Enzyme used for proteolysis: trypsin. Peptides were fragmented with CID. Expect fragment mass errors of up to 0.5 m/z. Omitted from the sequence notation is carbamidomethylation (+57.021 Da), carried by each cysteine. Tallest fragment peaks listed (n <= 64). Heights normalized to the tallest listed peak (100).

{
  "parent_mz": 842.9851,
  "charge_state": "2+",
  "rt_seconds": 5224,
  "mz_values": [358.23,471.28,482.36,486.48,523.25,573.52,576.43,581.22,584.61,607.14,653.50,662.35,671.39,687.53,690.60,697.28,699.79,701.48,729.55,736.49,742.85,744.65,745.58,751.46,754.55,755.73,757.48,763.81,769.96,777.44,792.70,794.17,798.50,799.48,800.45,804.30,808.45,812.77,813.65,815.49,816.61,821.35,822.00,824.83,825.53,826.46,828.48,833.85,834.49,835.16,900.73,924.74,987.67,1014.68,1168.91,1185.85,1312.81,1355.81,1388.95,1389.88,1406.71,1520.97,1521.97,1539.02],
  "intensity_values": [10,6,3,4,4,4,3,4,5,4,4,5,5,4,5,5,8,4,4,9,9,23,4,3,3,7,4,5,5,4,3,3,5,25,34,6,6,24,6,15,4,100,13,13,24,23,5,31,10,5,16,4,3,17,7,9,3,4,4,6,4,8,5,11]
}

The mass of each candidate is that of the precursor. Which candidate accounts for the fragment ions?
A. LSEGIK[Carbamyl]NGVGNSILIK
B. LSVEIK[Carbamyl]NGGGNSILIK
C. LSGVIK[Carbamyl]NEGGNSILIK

Answer: A

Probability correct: 90%
Ion assignments:
mz,ion
486.48,y4
573.52,y5
687.53,y6
744.65,y7
900.73,y9
1014.68,y10
1185.85,y11
671.39,b6
1312.81,b13
1539.02,b15
482.36,b5-H2O
653.50,b6-H2O
825.53,b8-NH3
924.74,b9-NH3
1520.97,b15-H2O
757.48,a7
833.85,p-H2O^2
745.58,y7 isotope